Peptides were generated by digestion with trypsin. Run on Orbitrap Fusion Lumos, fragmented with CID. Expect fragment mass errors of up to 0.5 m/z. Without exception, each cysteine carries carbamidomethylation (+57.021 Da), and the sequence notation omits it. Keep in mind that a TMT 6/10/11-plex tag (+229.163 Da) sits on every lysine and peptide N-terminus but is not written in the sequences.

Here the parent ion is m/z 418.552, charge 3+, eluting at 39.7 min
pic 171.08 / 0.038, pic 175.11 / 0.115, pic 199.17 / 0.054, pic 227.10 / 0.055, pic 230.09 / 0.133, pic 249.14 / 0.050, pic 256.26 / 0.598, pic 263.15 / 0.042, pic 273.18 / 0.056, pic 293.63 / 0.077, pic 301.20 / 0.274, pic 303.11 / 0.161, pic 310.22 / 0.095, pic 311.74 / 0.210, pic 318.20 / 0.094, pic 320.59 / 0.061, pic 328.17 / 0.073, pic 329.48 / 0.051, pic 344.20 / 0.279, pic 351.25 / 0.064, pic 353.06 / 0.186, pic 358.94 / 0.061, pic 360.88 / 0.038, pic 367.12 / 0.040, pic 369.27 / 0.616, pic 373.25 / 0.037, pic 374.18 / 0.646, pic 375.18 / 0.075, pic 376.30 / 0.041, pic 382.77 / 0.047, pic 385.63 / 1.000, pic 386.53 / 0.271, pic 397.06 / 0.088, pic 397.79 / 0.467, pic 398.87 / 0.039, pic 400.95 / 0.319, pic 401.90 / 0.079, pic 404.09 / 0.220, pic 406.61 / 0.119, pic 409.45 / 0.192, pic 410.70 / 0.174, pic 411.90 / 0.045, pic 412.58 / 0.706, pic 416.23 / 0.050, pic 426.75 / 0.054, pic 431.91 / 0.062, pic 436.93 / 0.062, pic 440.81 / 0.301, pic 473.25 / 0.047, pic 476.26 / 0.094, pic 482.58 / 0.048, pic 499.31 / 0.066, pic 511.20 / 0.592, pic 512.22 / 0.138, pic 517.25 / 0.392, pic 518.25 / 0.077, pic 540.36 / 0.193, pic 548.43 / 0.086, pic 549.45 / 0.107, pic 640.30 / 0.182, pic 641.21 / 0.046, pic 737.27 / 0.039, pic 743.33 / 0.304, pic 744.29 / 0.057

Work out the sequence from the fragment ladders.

Precursor m/z 418.552 at 3+ works out to 1252.634 Da neutral mass.

Reading the y ions from the C-terminus, with water plus a proton (19.018) as the start:
y1 175.11: +156.09 = R
y2 303.11: +128.00 = Q
y3 374.18: +71.07 = A
y4 511.20: +137.02 = H
y5 640.30: +129.10 = E
y6 737.27: +96.97 = P
Beyond the last y ion, up to the whole peptide (MH+): 516.37 = a gap that could be M + R, or T + W, after taking off the terminal +229.16

With a proton (1.007) as the starting point, the b ladder from the N-terminus reads:
b1 301.20: +300.19 = A with the terminal +229.16
b2 416.23: +115.03 = D
b3 517.25: +101.02 = T
b5 743.33: +226.08 = a gap that could be E + P, or L/I + L/I

The matched sequence, ADTPEHAQR, has a theoretical mass of 1252.636 Da.

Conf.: 0.99
Fragment ions: 175.11: y1 | 303.11: y2 | 374.18: y3 | 511.20: y4 | 256.26: y4 2+ | 640.30: y5 | 320.59: y5 2+ | 737.27: y6 | 369.27: y6 2+ | 301.20: b1 | 416.23: b2 | 517.25: b3 | 743.33: b5 | 440.81: b6 2+ | 476.26: b7 2+ | 540.36: b8 2+ | 311.74: y5-H2O 2+ | 499.31: b3-H2O | 273.18: a1 | 412.58: parent-H2O 3+ | 375.18: y3 M+1 | 512.22: y4 M+1 | 518.25: b3 M+1 | 641.21: y5 M+1 | 744.29: b5 M+1